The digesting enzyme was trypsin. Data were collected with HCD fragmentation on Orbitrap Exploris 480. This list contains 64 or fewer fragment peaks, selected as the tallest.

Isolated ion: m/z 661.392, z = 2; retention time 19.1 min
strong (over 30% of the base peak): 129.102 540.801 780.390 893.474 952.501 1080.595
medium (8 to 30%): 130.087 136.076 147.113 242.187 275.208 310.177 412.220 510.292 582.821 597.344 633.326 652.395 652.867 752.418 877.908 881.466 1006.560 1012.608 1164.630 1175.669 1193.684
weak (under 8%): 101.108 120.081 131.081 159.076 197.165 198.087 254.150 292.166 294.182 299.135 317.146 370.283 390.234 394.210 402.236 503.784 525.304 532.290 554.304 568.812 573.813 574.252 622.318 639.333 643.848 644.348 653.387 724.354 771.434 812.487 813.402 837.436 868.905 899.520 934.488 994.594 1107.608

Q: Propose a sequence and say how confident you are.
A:
  KLKAELESLYK (0.99)

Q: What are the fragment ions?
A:
* 101.108 = a1
* 129.102 = y1-H2O
* 130.087 = y1-NH3
* 136.076 = imm. Y
* 147.113 = y1
* 242.187 = b2
* 292.166 = y2-H2O
* 310.177 = y2
* 370.283 = b3
* 510.292 = y4
* 532.290 = y9-NH3++
* 540.801 = y9++
* 597.344 = y10++
* 639.333 = y5
* 752.418 = y6
* 812.487 = b7
* 881.466 = y7
* 899.520 = b8
* 934.488 = y8-H2O
* 952.501 = y8
* 994.594 = b9-H2O
* 1012.608 = b9
* 1080.595 = y9
* 1175.669 = b10
* 1193.684 = y10
Looks chimeric with: GTGTLLFNEDKK (2+), giving b2 159.076, y2 275.208, b4 317.146, y3 390.234, y5 633.326, y6 780.390, y7 893.474, y8 1006.560, y9 1107.608, y10 1164.630